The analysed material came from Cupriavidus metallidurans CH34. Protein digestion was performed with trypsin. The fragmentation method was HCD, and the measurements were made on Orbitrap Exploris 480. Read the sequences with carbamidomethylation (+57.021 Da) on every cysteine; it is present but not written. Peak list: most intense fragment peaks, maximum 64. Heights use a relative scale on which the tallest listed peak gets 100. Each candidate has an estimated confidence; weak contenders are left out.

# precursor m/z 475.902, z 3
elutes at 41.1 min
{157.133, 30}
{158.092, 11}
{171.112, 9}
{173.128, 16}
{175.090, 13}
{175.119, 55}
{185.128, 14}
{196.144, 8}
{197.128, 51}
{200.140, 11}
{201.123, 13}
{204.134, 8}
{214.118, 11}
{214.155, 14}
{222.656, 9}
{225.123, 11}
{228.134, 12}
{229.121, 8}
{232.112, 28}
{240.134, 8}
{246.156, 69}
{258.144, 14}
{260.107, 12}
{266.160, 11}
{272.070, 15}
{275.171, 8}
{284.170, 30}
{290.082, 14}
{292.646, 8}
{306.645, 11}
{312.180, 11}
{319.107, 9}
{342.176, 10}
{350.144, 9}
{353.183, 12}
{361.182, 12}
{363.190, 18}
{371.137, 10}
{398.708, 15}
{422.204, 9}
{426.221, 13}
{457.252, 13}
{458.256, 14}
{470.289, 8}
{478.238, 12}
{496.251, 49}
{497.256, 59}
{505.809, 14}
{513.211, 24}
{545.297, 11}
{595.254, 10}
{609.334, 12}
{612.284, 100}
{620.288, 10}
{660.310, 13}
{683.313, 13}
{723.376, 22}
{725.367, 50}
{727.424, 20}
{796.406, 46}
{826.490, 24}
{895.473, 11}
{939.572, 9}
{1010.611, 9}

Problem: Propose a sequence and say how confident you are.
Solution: QLECVALDANHR
How sure: 99%

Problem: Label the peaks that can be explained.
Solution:
ion	m/z
y5	612.284
y4	497.256
y1	175.119
y6	725.367
y7	796.406
b4-H2O	513.211
y6(2+)	363.190
y7(2+)	398.708
a2	214.155
b6-H2O	683.313
y3	426.221
b3-H2O	353.183
y5(2+)	306.645
b2-NH3	225.123
y8	895.473
y1-NH3	158.092
y2	312.180
y5-NH3	595.254
Looks chimeric with: CGTVAIVGRPNVGK/3 at m/z 476.60, with y2 204.134, b3 319.107, y7 727.424, y8 826.490, y9 939.572, y10 1010.611